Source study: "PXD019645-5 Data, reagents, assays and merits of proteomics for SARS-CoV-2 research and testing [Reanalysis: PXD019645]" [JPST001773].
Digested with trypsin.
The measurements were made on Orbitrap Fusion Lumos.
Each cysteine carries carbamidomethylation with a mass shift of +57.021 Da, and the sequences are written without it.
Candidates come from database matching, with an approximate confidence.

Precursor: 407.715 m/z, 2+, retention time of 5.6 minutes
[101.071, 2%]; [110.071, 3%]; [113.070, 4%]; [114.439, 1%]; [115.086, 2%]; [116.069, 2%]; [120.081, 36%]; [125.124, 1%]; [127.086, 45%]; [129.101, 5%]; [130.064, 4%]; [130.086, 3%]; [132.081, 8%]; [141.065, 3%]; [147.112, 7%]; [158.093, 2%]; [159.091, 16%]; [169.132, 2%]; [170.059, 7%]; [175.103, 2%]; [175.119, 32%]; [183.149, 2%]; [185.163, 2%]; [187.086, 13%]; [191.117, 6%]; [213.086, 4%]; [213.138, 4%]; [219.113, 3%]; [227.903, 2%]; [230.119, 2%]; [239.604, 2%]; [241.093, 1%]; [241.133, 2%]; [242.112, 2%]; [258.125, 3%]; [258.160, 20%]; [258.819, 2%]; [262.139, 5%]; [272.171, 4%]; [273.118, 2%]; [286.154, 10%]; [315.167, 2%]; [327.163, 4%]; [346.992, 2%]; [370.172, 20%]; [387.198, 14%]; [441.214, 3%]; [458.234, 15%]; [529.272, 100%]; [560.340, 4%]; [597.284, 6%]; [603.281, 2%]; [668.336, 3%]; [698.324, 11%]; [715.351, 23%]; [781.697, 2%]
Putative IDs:
  VWAAPDR: near certain
PTMs: none | Elemental formula: C37H55N11O10 | Explained intensity: 56% | Bonds covered: 5 of 6 | Precursor neutral mass: 813.415 Da | Order taken from the database: P5-D6
Interpreted peaks:
- y1-17, 158.09
- imm(W), 159.09
- y1, 175.12
- int(PD), 213.09
- int(WA), 258.13
- a2, 258.16
- y2-17, 273.12
- b2, 286.15
- y3-17, 370.17
- y3, 387.20
- y4, 458.23
- y5, 529.27
- y6-17, 698.32
- y6, 715.35